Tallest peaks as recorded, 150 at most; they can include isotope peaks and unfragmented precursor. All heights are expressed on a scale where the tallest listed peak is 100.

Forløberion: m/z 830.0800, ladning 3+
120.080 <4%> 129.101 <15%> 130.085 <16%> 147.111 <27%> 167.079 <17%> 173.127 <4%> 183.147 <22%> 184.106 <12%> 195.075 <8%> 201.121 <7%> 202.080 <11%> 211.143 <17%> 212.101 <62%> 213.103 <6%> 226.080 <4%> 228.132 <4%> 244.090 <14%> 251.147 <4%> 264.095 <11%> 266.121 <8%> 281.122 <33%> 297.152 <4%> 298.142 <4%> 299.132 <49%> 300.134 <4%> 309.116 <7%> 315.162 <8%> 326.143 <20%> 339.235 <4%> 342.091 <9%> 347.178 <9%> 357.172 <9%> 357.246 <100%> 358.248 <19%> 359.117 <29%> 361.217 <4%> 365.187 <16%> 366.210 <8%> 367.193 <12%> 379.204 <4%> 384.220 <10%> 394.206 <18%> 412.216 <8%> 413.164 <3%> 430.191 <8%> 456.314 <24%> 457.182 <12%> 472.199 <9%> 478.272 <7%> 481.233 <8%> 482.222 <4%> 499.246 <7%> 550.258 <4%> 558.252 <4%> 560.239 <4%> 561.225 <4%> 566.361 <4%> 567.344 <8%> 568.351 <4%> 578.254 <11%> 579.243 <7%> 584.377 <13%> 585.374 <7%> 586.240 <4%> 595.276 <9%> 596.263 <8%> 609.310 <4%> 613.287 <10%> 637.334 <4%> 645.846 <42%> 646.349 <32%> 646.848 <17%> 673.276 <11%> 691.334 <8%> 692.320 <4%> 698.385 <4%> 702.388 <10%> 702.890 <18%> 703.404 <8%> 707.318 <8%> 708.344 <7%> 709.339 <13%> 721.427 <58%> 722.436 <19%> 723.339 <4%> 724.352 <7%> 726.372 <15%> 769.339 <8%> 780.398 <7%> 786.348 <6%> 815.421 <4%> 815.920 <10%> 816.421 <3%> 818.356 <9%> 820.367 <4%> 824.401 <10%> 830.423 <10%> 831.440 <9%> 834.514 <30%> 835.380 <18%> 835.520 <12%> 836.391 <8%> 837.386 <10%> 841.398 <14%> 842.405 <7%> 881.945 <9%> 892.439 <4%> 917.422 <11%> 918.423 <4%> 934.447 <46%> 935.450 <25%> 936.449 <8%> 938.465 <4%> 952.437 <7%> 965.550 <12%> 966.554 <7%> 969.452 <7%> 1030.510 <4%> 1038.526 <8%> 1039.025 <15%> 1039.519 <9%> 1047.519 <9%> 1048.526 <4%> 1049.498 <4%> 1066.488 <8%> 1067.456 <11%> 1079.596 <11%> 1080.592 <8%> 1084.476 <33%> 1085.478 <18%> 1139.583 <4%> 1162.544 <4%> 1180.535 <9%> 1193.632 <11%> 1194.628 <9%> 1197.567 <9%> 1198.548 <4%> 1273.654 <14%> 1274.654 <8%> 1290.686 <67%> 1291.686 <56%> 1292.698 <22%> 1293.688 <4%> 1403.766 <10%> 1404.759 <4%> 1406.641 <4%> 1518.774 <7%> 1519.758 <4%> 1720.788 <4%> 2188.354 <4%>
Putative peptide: PNSLSNLDQDLPNNMIHQVPIK at M+1
Assignment confidence: 90%
Molecular formula: C107H175N31O35S
Calculated mass: 2486.2588 Da
Cleavages seen: 19 of 21
Neutral mass: 2487.218 Da (M+1 peak)
Annotated peaks: y(1)-H2O (129.101), y(1)-NH3 (130.085), y(1) (147.111), internal-SL-CO (173.127), internal-LP-CO (183.147), a(2) (184.106), b(2)-NH3 (195.075), internal-SL (201.121), internal-NS (202.080), internal-LP (211.143), b(2) (212.101), b(2) M+1 (213.103), internal-NL (228.132), internal-DQ (244.090), internal-IH (251.147), internal-HQ (266.121), b(3)-H2O (281.122), internal-NSL-H2O (297.152), b(3) (299.132), b(3) M+1 (300.134), internal-NSL (315.162), internal-PNN (326.143), y(3)-H2O (339.235), internal-LDQ (357.172), y(3) (357.246), y(3) M+1 (358.248), internal-DQD (359.117), y(6)++ (361.217), internal-HQV (365.187), internal-IHQ (379.204), a(4) (384.220), b(4)-H2O (394.206), b(4) (412.216), internal-SNLD (430.191), y(4) (456.314), internal-PNNM (457.182), internal-LDQD (472.199), internal-IHQV (478.272), b(5)-H2O (481.233), b(5)-NH3 (482.222), b(5) (499.246), y(5)-NH3 (567.344), y(5)-NH3 M+1 (568.351), b(6)-H2O (595.276), b(6)-NH3 (596.263), b(6) (613.287), y(11)-NH3++ (637.334), y(11)++ (645.846), y(11)++ M+1 (646.349), y(11)++ M+2 (646.848), y(12)++ (702.388), y(12)++ M+1 (702.890), internal-PNNMIH (707.318), b(7)-NH3 (709.339), y(6) (721.427), y(6) M+1 (722.436), b(7) (726.372), y(14)-NH3++ (815.421), y(14)-NH3++ M+1 (815.920), y(14)-NH3++ M+2 (816.421), y(7) (834.514), y(7) M+1 (835.520), b(8) (841.398), b(8) M+1 (842.405), b(17)++ (952.437), y(8) (965.550), y(8) M+1 (966.554), b(9) (969.452), y(18)++ (1038.526), y(18)++ M+1 (1039.025), y(18)++ M+2 (1039.519), b(10)-NH3 (1067.456), y(9) (1079.596), y(9) M+1 (1080.592), b(10) (1084.476), b(10) M+1 (1085.478), b(11)-NH3 (1180.535), y(10) (1193.632), y(10) M+1 (1194.628), b(11) (1197.567), y(11)-NH3 (1273.654), y(11)-NH3 M+1 (1274.654), y(11) (1290.686), y(11) M+1 (1291.686), y(11) M+2 (1292.698), y(12) (1403.766), y(12) M+1 (1404.759)

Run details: Sampled organism(s): Homo sapiens. The data were collected using HCD fragmentation.